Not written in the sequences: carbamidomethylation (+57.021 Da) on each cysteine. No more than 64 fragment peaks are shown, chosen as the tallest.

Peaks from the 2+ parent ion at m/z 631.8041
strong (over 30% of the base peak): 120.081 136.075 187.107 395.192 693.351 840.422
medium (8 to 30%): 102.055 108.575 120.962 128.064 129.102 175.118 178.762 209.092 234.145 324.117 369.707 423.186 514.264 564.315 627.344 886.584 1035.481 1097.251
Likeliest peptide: [-17.0265]-QPDVFEFLER [99%]
Mods: cyclisation to pyroglutamate on the N-terminus | Monoisotopic mass: 1261.5979 Da | Mass error: -3.4 ppm | Share of listed intensity explained: 47% | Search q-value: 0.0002 | From protein: CCAAT/enhancer-binding protein zeta (Cebpz, P53569) | Location: 163-172 | Neutral mass: 1261.594 Da
Peak labels: 175.12 y1, 564.32 y4, 693.35 y5, 840.42 y6, 209.09 b2, 324.12 b3, 423.19 b4, 395.19 a4, 102.06 imm. E, 120.08 imm. F

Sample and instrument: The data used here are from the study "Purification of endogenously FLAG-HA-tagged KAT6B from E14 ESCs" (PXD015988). Sample from Mus musculus. Sample details: strain: E14 embryonic stem cells; material: nuclear extract; genotype: endogenous N-terminal FLAG-HA-tagged Kat6b; treatment: FLAG affinity purification, bait KAT6B; extract: anti-FLAG pull-down eluate, in-gel trypsin digest. Peptides were generated by digestion with trypsin. The spectra come from Orbitrap Fusion Lumos, and fragmentation was by HCD.